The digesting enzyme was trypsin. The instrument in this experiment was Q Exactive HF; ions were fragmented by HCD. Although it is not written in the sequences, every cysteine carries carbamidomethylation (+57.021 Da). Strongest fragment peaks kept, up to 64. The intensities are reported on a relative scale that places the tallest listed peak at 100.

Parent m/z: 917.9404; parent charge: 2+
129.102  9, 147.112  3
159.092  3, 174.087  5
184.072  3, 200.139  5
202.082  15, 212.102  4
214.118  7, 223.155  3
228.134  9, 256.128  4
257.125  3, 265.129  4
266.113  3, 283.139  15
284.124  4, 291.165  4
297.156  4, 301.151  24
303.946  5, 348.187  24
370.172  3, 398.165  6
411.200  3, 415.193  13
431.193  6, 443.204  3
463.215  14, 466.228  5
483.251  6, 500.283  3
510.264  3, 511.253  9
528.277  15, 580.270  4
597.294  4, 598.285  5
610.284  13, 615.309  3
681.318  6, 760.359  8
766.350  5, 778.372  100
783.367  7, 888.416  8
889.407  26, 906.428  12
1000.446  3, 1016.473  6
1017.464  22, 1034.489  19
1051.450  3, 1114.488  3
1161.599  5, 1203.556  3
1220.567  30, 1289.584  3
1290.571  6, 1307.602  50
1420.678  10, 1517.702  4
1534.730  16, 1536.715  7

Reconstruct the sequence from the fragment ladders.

Since the precursor at m/z 917.9404 has charge 2+, its neutral mass is 1833.866 Da.

y series from the C-terminal end, starting value H2O + H+ (19.018):
y1 147.112: +128.094 = K
y3 291.165: +144.053 = a gap (could be G + S, in either order)
y4 348.187: +57.022 = G
y5 463.215: +115.028 = D
y6 610.284: +147.069 = F
y7 681.318: +71.034 = A
y8 778.372: +97.054 = P
y9 906.428: +128.056 = Q
y10 1034.489: +128.061 = Q
y11 1220.567: +186.078 = W
y12 1307.602: +87.035 = S
y13 1420.678: +113.076 = L/I
y14 1534.730: +114.052 = N
Gap between the last y ion and the whole peptide (MH+): 300.14 = an unread stretch

The b ladder begins at 1.007 (a proton) and is read from the N-terminus:
b2 202.082: +201.075 = a gap (could be N + S, in either order)
b3 301.151: +99.069 = V
b4 415.193: +114.042 = N
b5 528.277: +113.084 = L/I
b6 615.309: +87.032 = S

Combined: [gap 201.075]VNLSWQQPAFDG[gap 144.053]K. These steps give only the mass of each gap. Read L as L or I.

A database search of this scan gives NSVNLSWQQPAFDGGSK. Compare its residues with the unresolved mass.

NS weighs 201.075, for the gap of 201.075.
GS weighs 144.053, for the gap of 144.053.
The whole peptide comes to 1833.865 Da, against 1833.866 measured.

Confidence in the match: confident
Peak identities: y8 778.372, y12 1307.602, y11 1220.567, y9-NH3 889.407, b3 301.151, y4 348.187, y10-NH3 1017.464, y10 1034.489, y14 1534.730, b2 202.082, b5 528.277, b3-H2O 283.139, y5 463.215, b4 415.193, y6 610.284, y9 906.428, y13 1420.678, int. NL 228.134, y1-H2O 129.102, b5-NH3 511.253, y9-H2O 888.416, y8-H2O 760.359, int. VN 214.118, y10-H2O 1016.473, y7 681.318, int. PAFD 431.193, b4-NH3 398.165, y12-NH3 1290.571, b6-NH3 598.285, a2 174.087, int. NL-CO 200.139, b3-NH3 284.124, y14-NH3 1517.702, b6-H2O 597.294, int. QPA 297.156, y3 291.165, b6 615.309, imm W 159.092, y1 147.112, a5 500.283, b2-H2O 184.072, int. WQQ 443.204, int. QQ 257.125, b5-H2O 510.264, y12-H2O 1289.584